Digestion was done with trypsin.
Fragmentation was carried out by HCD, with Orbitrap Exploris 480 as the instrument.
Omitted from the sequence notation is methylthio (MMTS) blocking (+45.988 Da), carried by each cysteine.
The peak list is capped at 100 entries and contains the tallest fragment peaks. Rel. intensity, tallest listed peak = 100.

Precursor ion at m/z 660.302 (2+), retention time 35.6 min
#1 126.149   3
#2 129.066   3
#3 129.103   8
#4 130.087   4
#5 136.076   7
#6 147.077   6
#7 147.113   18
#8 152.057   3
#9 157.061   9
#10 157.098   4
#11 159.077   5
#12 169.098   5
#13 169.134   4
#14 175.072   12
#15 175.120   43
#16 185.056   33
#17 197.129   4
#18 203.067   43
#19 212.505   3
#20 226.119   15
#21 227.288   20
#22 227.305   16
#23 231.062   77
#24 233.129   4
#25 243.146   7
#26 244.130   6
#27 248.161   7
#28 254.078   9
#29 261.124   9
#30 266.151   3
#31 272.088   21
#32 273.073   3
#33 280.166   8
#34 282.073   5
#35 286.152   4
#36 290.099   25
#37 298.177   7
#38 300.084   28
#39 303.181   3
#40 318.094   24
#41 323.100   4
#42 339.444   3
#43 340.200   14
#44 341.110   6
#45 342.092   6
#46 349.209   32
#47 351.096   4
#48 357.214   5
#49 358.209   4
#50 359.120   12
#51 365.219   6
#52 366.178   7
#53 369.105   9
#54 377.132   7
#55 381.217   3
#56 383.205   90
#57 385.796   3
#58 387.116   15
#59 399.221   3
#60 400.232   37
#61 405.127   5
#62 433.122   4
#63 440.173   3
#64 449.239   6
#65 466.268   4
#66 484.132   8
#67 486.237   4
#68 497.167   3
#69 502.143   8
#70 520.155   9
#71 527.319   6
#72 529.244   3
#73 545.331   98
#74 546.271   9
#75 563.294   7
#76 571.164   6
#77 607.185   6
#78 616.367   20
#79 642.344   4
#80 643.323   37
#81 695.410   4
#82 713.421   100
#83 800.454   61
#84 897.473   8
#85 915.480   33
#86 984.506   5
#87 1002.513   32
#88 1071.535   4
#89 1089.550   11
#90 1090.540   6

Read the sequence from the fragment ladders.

Precursor m/z = 660.302, charge = 2+, neutral mass = 1318.589 Da.

The y series goes from the C-terminus, and its starting value is water plus a proton (19.018):
y1 147.113: +128.095 = K
y2 248.161: +101.048 = T
y3 349.209: +101.048 = T
y5 545.331: +196.122 = maybe P + V; order not shown
y6 616.367: +71.036 = A
y7 713.421: +97.054 = P
y8 800.454: +87.033 = S
y9 915.480: +115.026 = D
y10 1002.513: +87.033 = S
y11 1089.550: +87.037 = S
Going from the last y ion to the whole peptide (MH+): 230.05 = a gap consistent with D + D

b series, N-terminal end first, starting from the mass of a proton (1.007):
b2 231.062: +230.055 = a gap consistent with D + D
b3 318.094: +87.032 = S
b4 405.127: +87.033 = S
b5 520.155: +115.028 = D
b6 607.185: +87.030 = S

These singly charged ions give only part of the sequence: <230.055>SSDSPA<196.122>TTK.

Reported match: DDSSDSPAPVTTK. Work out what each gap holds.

The gap of 230.055 is DD, calculated 230.054.
The gap of 196.122 is PV, calculated 196.121.
Total: 1318.589 Da calculated, 1318.589 Da from the precursor.

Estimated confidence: 0.99
Peak labels: [(147.113, "y1"), (248.161, "y2"), (349.209, "y3"), (545.331, "y5"), (616.367, "y6"), (713.421, "y7"), (357.214, "y7++"), (800.454, "y8"), (915.480, "y9"), (1002.513, "y10"), (1089.550, "y11"), (231.062, "b2"), (318.094, "b3"), (405.127, "b4"), (520.155, "b5"), (607.185, "b6"), (129.103, "y1-H2O"), (130.087, "y1-NH3"), (527.319, "y5-H2O"), (695.410, "y7-H2O"), (897.473, "y9-H2O"), (449.239, "y9-H2O++"), (984.506, "y10-H2O"), (1071.535, "y11-H2O"), (300.084, "b3-H2O"), (387.116, "b4-H2O"), (502.143, "b5-H2O"), (203.067, "a2"), (290.099, "a3"), (377.132, "a4"), (147.077, "internal SS-CO"), (157.061, "internal SS-H2O"), (169.098, "internal PA"), (169.134, "internal PV-CO"), (175.072, "internal SS"), (197.129, "internal PV"), (266.151, "internal PAP"), (280.166, "internal PVT-H2O"), (298.177, "internal PVT"), (365.219, "internal PAPV"), (466.268, "internal PAPVT")]